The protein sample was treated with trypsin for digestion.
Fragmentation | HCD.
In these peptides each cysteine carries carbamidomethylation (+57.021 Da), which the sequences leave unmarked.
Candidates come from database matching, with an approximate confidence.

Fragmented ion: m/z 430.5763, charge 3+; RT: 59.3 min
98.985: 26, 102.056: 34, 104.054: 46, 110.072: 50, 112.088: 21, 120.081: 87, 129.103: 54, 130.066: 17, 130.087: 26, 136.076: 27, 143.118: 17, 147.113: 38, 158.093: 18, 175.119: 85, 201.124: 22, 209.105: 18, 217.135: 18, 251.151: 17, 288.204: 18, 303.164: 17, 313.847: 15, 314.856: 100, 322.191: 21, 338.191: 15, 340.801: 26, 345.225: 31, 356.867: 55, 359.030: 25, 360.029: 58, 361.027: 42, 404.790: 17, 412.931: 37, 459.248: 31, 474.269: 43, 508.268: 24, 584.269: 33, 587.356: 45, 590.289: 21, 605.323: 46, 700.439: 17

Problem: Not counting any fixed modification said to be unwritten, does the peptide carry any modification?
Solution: Negative.

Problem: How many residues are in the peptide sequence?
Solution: Length: 11 residues.

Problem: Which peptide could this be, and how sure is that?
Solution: AHIHMLLEGLR (99%)

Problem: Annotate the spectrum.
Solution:
y1	175.119
imm H	110.072
imm M	104.054
y5	587.356
y4	474.269
imm E	102.056
y3	345.225
b4	459.248
b3	322.191
b5	590.289
imm R-NH3	112.088
y1-NH3	158.093
b2	209.105
y2	288.204
y6	700.439

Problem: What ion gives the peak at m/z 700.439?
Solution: m/z 700.439 represents y6, namely the last 6 residues (LLEGLR), charge 1+.

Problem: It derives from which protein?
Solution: Protein UXT (UXT, Q9UBK9), residues 133 to 143.

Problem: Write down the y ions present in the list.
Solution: y1, y2, y3, y4, y5 and y6.